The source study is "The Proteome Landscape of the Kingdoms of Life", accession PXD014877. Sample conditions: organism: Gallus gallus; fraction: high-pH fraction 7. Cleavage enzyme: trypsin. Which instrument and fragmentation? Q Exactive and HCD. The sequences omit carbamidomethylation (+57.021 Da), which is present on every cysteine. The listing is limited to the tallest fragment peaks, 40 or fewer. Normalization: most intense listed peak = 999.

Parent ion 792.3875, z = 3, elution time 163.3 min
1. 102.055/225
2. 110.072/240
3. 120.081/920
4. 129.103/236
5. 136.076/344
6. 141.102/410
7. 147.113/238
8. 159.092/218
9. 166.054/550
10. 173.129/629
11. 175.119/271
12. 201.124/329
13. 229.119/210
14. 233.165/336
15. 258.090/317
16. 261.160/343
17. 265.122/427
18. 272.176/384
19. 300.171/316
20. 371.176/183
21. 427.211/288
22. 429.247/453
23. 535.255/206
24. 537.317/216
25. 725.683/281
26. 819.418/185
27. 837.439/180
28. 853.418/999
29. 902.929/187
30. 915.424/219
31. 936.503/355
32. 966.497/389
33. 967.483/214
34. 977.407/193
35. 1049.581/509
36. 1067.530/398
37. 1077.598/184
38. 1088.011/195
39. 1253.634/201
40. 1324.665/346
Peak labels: 853.418 -> y7; 120.081 -> F immonium; 173.129 -> a2; 966.497 -> y8; 201.124 -> b2; 427.211 -> y7 2+; 725.683 -> y19 3+; 175.119 -> y1; 110.072 -> H immonium; 102.055 -> E immonium; 1088.011 -> y19 2+; 902.929 -> y16 2+; 371.176 -> int(PCL)
First choice: TVPCLTSEGGLFM(ox)LPDSHELR
Probability correct: 85%
Modified residues: oxidation on M13
Molecular formula: C102H163N27O34S2
Calculated monoisotopic mass: 2374.1297 Da
Cleavages seen: 5 of 20
Protein's organism: Gallus gallus
Observed mass: 2374.141 Da
Cleavage: one end was not made by the enzyme
Residues whose order the peaks leave open: T1-V2, P3-L5, T6-M13, P15-L20